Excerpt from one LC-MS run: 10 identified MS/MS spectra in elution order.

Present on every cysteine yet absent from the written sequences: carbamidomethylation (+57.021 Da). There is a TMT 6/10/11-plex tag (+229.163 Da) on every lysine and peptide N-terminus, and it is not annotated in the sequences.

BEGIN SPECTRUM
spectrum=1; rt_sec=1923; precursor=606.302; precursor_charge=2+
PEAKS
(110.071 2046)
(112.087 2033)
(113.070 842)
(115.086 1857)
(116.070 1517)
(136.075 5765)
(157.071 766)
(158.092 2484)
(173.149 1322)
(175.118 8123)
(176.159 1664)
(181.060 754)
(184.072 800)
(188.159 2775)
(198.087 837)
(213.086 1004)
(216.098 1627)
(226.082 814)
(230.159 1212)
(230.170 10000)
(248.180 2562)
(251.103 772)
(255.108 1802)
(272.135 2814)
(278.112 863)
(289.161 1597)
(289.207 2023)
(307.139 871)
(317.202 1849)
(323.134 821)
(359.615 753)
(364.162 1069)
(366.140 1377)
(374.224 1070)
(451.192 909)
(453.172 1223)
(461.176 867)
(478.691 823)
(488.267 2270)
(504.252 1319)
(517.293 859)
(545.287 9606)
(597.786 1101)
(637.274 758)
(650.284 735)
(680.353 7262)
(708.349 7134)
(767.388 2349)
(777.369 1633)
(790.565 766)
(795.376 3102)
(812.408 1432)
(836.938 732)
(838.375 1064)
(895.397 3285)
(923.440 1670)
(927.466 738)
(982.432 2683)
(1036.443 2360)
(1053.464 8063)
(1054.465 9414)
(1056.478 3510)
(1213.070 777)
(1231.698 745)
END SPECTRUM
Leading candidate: SGGGGYSQNR
Est. probability: 0.99
Elemental formula: C46[13C]4H79N16[15N]O18
Fragment assignments: 112.09: imm R-NH3, 136.08: imm Y, 158.09: y1-NH3, 175.12: y1, 230.17: tag ion, 272.14: y2-NH3, 278.11: int(GGY), 289.16: y2, 289.21: a1, 317.20: b1, 374.22: b2, 488.27: b4, 504.25: y4, 517.29: a5, 545.29: b5, 597.79: precursor-NH3^2, 650.28: y5-NH3, 680.35: a6, 708.35: b6, 767.39: a7, 777.37: b7-H2O, 795.38: b7, 838.38: y8, 895.40: y9, 923.44: b8

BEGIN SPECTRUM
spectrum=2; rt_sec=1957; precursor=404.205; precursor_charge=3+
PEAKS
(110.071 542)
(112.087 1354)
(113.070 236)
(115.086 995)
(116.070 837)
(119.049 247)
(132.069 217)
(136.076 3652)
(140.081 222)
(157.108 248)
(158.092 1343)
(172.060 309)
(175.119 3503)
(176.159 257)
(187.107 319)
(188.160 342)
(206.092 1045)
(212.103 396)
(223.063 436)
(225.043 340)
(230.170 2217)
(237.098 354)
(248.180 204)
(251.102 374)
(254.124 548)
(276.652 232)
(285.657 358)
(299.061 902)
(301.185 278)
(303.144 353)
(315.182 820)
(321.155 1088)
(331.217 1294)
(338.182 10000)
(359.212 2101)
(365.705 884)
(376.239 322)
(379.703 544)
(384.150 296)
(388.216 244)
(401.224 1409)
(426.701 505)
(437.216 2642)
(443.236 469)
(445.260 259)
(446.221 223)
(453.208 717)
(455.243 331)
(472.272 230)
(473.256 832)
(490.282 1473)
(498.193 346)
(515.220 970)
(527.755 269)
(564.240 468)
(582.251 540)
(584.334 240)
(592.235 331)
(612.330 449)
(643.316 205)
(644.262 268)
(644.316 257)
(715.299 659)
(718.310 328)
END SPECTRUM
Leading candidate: ENREDYR
Est. probability: 0.99
Elemental formula: C47[13C]4H80N15[15N]O18
Fragment assignments: 112.09: imm R-NH3, 136.08: imm Y, 157.11: y1-H2O, 158.09: y1-NH3, 175.12: y1, 230.17: tag ion, 315.18: b3^2, 321.16: y2-NH3, 331.22: a1, 338.18: y2, 359.21: b1, 379.70: b4^2, 426.70: y6^2, 437.22: b5^2, 445.26: a2, 453.21: y3, 455.24: b2-H2O, 473.26: b2, 515.22: int(NRED), 564.24: y4-H2O, 582.25: y4, 612.33: b3-NH3

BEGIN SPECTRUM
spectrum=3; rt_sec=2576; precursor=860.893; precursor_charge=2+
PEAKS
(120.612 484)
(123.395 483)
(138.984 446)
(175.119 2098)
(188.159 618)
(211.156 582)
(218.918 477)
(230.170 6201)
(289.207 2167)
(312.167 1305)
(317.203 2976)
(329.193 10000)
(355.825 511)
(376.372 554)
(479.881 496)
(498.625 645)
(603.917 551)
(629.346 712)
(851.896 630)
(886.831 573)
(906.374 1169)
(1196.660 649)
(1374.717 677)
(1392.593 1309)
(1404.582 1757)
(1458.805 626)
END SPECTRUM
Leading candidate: SPSGAGEGASCSDGPR
Est. probability: 0.90
Elemental formula: C64[13C]4H110N21[15N]O28S
Fragment assignments: 175.12: y1, 230.17: tag ion, 289.21: a1, 312.17: y3-NH3, 317.20: b1, 329.19: y3, 629.35: b5, 906.37: y9, 1392.59: b13, 1404.58: y15

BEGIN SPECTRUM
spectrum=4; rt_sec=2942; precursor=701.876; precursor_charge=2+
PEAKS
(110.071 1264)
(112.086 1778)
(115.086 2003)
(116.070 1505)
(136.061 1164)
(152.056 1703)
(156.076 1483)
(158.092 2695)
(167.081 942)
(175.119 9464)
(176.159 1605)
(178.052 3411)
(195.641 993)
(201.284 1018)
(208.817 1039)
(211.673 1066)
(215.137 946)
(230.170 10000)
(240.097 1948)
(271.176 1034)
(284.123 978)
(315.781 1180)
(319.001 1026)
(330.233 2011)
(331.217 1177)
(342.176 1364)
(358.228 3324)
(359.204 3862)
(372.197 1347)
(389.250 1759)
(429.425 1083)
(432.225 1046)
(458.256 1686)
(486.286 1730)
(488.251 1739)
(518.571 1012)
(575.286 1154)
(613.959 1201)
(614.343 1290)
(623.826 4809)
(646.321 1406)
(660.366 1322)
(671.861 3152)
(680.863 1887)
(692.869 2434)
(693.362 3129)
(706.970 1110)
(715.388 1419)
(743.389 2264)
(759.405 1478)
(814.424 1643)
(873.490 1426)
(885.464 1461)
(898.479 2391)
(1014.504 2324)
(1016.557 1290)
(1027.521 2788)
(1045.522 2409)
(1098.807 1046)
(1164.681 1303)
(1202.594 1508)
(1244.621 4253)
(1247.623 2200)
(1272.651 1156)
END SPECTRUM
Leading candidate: QQQEAAETIR
Est. probability: 0.99
Elemental formula: C55[13C]4H100N17[15N]O21
Fragment assignments: 112.09: imm R-NH3, 158.09: y1-NH3, 175.12: y1, 230.17: tag ion, 271.18: y2-NH3, 330.23: a1, 358.23: b1, 389.25: y3, 486.29: b2, 614.34: b3, 660.37: y6, 692.87: precursor-H2O^2, 693.36: precursor-NH3^2, 715.39: a4, 743.39: b4, 814.42: b5, 885.46: b6, 1014.50: b7, 1027.52: y9-H2O, 1045.52: y9

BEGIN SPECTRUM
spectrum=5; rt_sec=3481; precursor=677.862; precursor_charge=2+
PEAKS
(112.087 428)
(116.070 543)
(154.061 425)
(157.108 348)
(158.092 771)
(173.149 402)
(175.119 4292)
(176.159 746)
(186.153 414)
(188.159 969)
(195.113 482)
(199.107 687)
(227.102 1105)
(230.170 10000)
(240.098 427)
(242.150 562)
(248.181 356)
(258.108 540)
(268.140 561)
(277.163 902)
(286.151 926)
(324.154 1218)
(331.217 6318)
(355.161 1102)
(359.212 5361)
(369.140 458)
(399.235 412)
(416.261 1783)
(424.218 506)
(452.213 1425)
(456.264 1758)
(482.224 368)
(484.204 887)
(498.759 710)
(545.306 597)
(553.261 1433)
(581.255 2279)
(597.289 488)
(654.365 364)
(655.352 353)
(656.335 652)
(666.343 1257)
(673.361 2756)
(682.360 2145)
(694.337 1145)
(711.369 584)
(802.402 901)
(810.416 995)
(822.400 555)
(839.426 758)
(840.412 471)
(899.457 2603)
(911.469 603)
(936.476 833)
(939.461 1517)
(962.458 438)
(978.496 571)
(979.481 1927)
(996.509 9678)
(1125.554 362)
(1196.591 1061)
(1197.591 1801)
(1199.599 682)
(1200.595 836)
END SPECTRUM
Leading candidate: EPPEQELQR
Est. probability: 0.99
Elemental formula: C55[13C]4H96N15[15N]O20
Fragment assignments: 112.09: imm R-NH3, 157.11: y1-H2O, 158.09: y1-NH3, 175.12: y1, 195.11: int(PP), 199.11: int(PE-CO), 227.10: int(PE), 230.17: tag ion, 240.10: int(EQ-H2O), 242.15: int(LQ), 258.11: int(EQ), 286.15: y2-NH3, 324.15: int(PPE), 331.22: a1, 355.16: int(PEQ), 359.21: b1, 399.24: y3-NH3, 416.26: y3, 452.21: int(PPEQ), 456.26: b2, 484.20: int(PEQE), 498.76: y8^2, 545.31: y4, 581.26: int(PPEQE), 597.29: int(PEQEL), 654.37: a4, 655.35: y5-H2O, 656.34: y5-NH3, 673.36: y5, 682.36: b4, 694.34: int(PPEQEL), 802.40: y6, 810.42: b5, 899.46: y7, 911.47: a6, 939.46: b6, 978.50: y8-H2O, 979.48: y8-NH3, 996.51: y8

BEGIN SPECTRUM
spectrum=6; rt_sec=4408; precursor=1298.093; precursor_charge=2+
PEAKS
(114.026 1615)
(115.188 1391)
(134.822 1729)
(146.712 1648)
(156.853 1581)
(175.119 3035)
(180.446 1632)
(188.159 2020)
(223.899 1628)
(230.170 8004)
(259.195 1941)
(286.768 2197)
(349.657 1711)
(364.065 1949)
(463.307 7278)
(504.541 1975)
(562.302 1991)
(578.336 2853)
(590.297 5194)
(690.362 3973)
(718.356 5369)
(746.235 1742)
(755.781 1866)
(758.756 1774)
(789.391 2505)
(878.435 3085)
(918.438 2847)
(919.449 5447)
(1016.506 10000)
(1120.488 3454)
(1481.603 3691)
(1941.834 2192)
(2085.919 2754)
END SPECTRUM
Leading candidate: GSSEQAESDNMDVPPEDDSK
Est. probability: 0.90
Elemental formula: C99[13C]8H169N25[15N]2O45S
Fragment assignments: 230.17: tag ion, 259.20: a1, 463.31: y2, 562.30: a4, 578.34: y3, 590.30: b4, 690.36: a5, 718.36: b5, 789.39: b6, 918.44: b7, 919.45: y6, 1016.51: y7, 1120.49: b9

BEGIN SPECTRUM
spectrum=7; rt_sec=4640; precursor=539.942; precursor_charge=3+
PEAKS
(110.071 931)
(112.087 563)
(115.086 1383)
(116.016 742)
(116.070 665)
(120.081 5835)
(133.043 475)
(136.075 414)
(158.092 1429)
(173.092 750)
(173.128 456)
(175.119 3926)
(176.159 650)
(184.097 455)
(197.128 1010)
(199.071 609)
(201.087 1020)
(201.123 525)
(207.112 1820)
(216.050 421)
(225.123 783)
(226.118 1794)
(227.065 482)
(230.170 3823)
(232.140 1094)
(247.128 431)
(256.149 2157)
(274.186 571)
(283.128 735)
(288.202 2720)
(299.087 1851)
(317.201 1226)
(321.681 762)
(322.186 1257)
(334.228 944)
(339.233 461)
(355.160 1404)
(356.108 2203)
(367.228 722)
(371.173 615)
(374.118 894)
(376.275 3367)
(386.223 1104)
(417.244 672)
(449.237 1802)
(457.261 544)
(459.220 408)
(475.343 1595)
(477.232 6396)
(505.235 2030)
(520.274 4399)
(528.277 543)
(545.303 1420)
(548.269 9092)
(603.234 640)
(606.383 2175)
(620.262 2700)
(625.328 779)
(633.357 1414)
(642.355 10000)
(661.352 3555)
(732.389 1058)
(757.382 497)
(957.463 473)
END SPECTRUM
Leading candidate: SCALAEDPQELR
Est. probability: 0.99
Elemental formula: C64[13C]4H113N18[15N]O24S
Fragment assignments: 112.09: imm R-NH3, 133.04: imm C(cam), 158.09: y1-NH3, 173.09: int(AE-CO), 175.12: y1, 201.09: int(AE), 226.12: int(PQ), 230.17: tag ion, 288.20: y2, 317.20: b1, 321.68: y5^2, 355.16: int(PQE), 417.24: y3, 449.24: a2, 459.22: b2-H2O, 477.23: b2, 520.27: a3, 528.28: y4-NH3, 545.30: y4, 548.27: b3, 625.33: y5-NH3, 633.36: a4, 642.36: y5, 661.35: b4, 732.39: b5, 757.38: y6, 957.46: y8

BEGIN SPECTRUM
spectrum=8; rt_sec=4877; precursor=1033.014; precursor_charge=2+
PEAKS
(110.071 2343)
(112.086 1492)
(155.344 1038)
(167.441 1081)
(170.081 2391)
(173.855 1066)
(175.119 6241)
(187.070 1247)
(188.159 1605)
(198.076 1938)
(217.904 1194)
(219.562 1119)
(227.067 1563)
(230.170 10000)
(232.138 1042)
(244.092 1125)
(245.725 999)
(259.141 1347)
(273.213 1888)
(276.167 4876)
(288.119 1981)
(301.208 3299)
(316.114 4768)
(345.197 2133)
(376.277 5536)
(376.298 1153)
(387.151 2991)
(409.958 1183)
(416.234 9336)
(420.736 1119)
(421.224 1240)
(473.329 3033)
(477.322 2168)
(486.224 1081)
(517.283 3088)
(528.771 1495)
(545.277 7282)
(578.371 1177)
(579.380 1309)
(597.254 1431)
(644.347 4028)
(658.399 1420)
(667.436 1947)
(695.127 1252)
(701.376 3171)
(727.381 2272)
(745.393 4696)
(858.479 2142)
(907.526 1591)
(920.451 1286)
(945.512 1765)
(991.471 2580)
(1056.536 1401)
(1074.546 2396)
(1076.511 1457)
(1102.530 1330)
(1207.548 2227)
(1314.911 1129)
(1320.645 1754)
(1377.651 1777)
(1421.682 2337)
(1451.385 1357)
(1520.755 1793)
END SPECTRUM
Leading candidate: ADEVTLSEAGSTAGAAETR
Est. probability: 0.99
Elemental formula: C81[13C]4H142N23[15N]O35
Fragment assignments: 112.09: imm R-NH3, 175.12: y1, 230.17: tag ion, 259.14: y2-NH3, 273.21: a1, 276.17: y2, 288.12: int(SEA), 301.21: b1, 416.23: b2, 517.28: a3, 545.28: b3, 644.35: b4, 727.38: b5-H2O, 745.39: b5, 858.48: b6, 920.45: y10, 945.51: b7, 991.47: y11, 1056.54: b8-H2O, 1074.55: b8, 1207.55: y13, 1320.65: y14, 1421.68: y15, 1520.76: y16

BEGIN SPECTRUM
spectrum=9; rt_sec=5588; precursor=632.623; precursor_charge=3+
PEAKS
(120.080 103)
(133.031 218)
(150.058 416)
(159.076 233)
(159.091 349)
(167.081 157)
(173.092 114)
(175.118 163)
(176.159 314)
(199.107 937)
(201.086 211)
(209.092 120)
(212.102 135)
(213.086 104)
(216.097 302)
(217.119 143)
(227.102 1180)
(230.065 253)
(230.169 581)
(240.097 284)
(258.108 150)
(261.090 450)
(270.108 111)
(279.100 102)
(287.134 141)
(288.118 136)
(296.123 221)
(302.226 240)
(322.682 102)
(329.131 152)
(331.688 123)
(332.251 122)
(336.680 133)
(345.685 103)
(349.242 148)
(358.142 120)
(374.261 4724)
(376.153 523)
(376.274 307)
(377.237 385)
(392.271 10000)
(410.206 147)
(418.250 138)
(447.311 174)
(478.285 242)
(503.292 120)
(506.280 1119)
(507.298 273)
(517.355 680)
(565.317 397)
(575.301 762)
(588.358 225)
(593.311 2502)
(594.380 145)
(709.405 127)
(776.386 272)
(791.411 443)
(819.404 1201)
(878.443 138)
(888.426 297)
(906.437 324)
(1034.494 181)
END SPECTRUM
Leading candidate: FESPESQASAEQPEM
Est. probability: 0.99
Elemental formula: C77[13C]4H123N18[15N]O31S
Fragment assignments: 120.08: imm F, 150.06: y1, 230.17: tag ion, 261.09: y2-H2O, 270.11: int(SAE-H2O), 279.10: y2, 287.13: int(SQA), 288.12: int(SAE), 349.24: a1, 358.14: y3-H2O, 376.15: y3, 377.24: b1, 478.29: a2, 506.28: b2, 565.32: a3, 575.30: b3-H2O, 593.31: b3, 791.41: a5, 819.40: b5, 878.44: a6, 888.43: b6-H2O, 906.44: b6, 1034.49: b7

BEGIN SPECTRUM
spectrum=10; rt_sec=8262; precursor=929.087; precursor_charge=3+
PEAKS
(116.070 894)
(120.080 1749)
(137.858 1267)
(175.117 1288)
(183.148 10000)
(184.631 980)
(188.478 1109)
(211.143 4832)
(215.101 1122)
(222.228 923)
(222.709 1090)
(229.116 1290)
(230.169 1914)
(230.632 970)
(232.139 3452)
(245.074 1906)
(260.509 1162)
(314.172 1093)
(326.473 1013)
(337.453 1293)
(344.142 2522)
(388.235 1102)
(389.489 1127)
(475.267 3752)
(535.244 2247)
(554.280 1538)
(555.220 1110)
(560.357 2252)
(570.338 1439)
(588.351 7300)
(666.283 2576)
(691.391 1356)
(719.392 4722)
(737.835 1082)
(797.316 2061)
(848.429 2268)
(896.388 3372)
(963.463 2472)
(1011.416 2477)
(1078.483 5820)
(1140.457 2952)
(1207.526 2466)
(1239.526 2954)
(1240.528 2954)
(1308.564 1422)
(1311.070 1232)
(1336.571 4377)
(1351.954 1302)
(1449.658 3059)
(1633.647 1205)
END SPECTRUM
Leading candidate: GTSLMEDDEEPIVEDVMMSSEGR
Est. probability: 0.99
Elemental formula: C110[13C]4H186N27[15N]O46S3
Fragment assignments: 175.12: y1, 183.15: int(PI-CO), 211.14: int(PI), 215.10: int(DV), 229.12: int(VE), 230.17: tag ion, 232.14: y2, 245.07: int(ED), 344.14: int(VED), 388.24: b2, 475.27: b3, 535.24: y5, 554.28: int(PIVED), 560.36: a4, 570.34: b4-H2O, 588.35: b4, 666.28: y6, 691.39: a5, 719.39: b5, 797.32: y7, 848.43: b6, 896.39: y8, 963.46: b7, 1011.42: y9, 1078.48: b8, 1140.46: y10, 1207.53: b9, 1239.53: y11, 1240.53: y11 isotope, 1308.56: a10, 1336.57: b10, 1449.66: y13

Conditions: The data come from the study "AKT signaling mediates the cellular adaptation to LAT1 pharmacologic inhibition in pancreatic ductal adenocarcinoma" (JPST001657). Derived from Homo sapiens. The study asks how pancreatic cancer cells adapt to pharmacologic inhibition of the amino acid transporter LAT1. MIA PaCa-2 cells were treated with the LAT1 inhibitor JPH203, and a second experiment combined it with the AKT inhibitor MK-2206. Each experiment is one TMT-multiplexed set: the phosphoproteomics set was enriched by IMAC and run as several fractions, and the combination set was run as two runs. Cell lysates digested, labelled with tandem mass tags, phosphopeptides enriched by immobilized metal affinity chromatography (stepwise elution fractions); LC-MS/MS on a Q Exactive with MS2-based TMT quantitation. Conditions of this sample: strain: MIA PaCa-2; material: cells. The proteins underwent trypsin digestion. The spectra were recorded on Q Exactive.